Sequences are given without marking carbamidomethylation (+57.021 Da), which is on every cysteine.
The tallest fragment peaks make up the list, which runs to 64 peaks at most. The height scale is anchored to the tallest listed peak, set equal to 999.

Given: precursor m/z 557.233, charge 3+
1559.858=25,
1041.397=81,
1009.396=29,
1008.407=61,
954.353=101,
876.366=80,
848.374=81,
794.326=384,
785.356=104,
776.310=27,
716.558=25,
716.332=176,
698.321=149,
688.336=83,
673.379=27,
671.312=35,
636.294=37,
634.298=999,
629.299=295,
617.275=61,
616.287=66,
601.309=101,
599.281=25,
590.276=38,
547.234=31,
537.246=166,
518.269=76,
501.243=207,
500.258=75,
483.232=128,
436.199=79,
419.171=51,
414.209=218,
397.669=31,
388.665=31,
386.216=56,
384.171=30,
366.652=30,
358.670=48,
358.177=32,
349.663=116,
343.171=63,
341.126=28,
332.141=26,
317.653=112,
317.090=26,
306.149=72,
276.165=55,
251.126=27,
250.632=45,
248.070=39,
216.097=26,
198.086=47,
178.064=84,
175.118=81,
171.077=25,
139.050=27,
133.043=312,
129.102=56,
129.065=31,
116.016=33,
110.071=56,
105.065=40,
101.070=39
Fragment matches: 175.118 y1 | 276.165 y2 | 436.199 y3 | 537.246 y4 | 634.298 y5 | 317.653 y5 2+ | 794.326 y6 | 397.669 y6 2+ | 954.353 y7 | 1041.397 y8 | 343.171 b3 | 414.209 b4 | 501.243 b5 | 251.126 b5 2+ | 629.299 b6 | 716.332 b7 | 358.670 b7 2+ | 876.366 b8 | 419.171 y3-NH3 | 616.287 y5-H2O | 617.275 y5-NH3 | 776.310 y6-H2O | 388.665 y6-H2O 2+ | 483.232 b5-H2O | 306.149 b6-H2O 2+ | 698.321 b7-H2O | 349.663 b7-H2O 2+ | 386.216 a4 | 601.309 a6 | 688.336 a7 | 848.374 a8 | 198.086 int SQ-H2O | 216.097 int SQ | 248.070 int SC | 101.070 imm Q | 133.043 imm C(cam)
Interpretation: RDAASQSCCPTCTR [0.99]
Cleavages seen: 11 of 13; Precursor neutral mass: 1668.677 Da

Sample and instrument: Experimental condition: run type: standard. Peptides were fragmented with HCD. Source: synthetic peptides.